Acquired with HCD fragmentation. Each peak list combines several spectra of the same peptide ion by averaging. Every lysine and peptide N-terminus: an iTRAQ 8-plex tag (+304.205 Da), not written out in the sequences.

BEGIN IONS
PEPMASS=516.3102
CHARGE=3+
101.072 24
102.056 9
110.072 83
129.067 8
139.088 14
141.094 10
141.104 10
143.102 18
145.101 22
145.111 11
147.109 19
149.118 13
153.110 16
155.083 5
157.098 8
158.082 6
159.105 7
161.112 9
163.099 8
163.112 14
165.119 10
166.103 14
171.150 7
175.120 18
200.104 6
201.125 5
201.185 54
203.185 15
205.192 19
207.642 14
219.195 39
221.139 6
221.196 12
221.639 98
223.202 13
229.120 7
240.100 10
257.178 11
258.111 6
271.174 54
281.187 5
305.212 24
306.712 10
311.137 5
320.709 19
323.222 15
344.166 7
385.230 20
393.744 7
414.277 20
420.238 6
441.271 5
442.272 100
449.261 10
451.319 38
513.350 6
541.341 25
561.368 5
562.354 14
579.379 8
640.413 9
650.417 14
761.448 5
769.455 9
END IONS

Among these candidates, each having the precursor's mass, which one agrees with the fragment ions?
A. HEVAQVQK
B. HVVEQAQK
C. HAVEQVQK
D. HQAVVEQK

Option B.

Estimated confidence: 99%
Fragment ions: 451.319 y1 +K, 579.379 y2 +Q, 650.417 y3 +A, 442.272 b1 +H, 221.639 b1++, 541.341 b2 +V, 271.174 b2++, 640.413 b3 +V, 320.709 b3++, 769.455 b4 +E, 385.230 b4++, 449.261 b5++ +Q, 561.368 y2-H2O, 562.354 y2-NH3, 761.448 y4-NH3, 414.277 a1, 513.350 a2, 200.104 internal QA, 201.125 internal VE-CO, 229.120 internal VE, 240.100 internal EQ-H2O, 258.111 internal EQ, 101.072 imm Q, 102.056 imm E, 110.072 imm H, 305.212 intact tag